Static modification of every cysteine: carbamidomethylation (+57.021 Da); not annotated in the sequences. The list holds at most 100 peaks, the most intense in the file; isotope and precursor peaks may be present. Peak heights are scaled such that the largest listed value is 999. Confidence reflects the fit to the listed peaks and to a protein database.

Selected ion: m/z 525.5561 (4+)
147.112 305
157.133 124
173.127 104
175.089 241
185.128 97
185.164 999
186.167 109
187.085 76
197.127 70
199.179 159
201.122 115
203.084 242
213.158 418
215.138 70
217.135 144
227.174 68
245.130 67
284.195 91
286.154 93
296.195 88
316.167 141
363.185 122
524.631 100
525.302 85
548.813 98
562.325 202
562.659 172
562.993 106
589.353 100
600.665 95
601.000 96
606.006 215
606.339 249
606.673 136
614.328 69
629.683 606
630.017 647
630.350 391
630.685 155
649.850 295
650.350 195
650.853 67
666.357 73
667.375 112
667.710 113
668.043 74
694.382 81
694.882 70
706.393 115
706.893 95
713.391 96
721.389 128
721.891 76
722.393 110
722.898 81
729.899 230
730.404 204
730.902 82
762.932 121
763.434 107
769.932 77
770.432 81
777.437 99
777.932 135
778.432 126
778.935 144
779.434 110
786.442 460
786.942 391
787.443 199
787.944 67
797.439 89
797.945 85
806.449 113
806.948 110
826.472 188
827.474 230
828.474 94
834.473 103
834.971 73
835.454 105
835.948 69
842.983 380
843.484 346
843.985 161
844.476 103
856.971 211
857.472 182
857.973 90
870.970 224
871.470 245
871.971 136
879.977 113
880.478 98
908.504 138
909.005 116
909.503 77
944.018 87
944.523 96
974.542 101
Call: VLAMILAGGRGSRLDILSEK, probability 99%
Formula: C91H163N27O27S
Theoretical neutral mass: 2098.1932 Da
Mass error: +1.0 ppm
Bonds covered: 10 of 19
Residues the ladder does not order: G8-D15, S18-E19
Explained peaks: 147.112 (y1 +K); 363.185 (y3 +SE); 589.353 (y5 +IL); 694.382 (y13^2); 729.899 (y14^2 +A); 786.442 (y15^2 +L); 842.983 (y16^2 +I); 562.325 (y16^3); 908.504 (y17^2 +M); 606.006 (y17^3); 944.018 (y18^2 +A); 629.683 (y18^3); 667.375 (y19^3 +L); 213.158 (b2 +VL); 284.195 (b3 +A); 721.389 (y14-17^2); 777.437 (y15-18^2); 777.932 (y15-17^2); 834.473 (y16-17^2); 185.164 (a2); 157.133 (LA-28 internal); 173.127 (LS-28 internal); 175.089 (AM-28 internal); 185.128 (LA internal); 199.179 (IL-28 internal); 201.122 (LS internal); 203.084 (AM internal); 217.135 (MI-28 internal); 227.174 (IL internal); 245.130 (MI internal); 316.167 (LAM internal); 186.167 (a2 iso1); 562.659 (y16^3 iso1); 562.993 (y16^3 iso2); 606.339 (y17^3 iso1); 606.673 (y17^3 iso2); 630.017 (y18^3 iso1); 630.350 (y18^3 iso2); 630.685 (y18^3 iso3); 667.710 (y19^3 iso1); 668.043 (y19^3 iso2); 694.882 (y13^2 iso1); 721.891 (y14-17^2 iso1); 722.393 (y14-17^2 iso2); 722.898 (y14-17^2 iso3); 730.404 (y14^2 iso1); 730.902 (y14^2 iso2); 778.432 (y15-17^2 iso1); 778.935 (y15-17^2 iso2); 779.434 (y15-17^2 iso3); 786.942 (y15^2 iso1); 787.443 (y15^2 iso2); 787.944 (y15^2 iso3); 834.971 (y16-17^2 iso1); 843.484 (y16^2 iso1); 843.985 (y16^2 iso2); 909.005 (y17^2 iso1); 909.503 (y17^2 iso2); 944.523 (y18^2 iso1)

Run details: The protease used was trypsin. Mass spectrometer: Q Exactive Plus. Fragmentation method: HCD.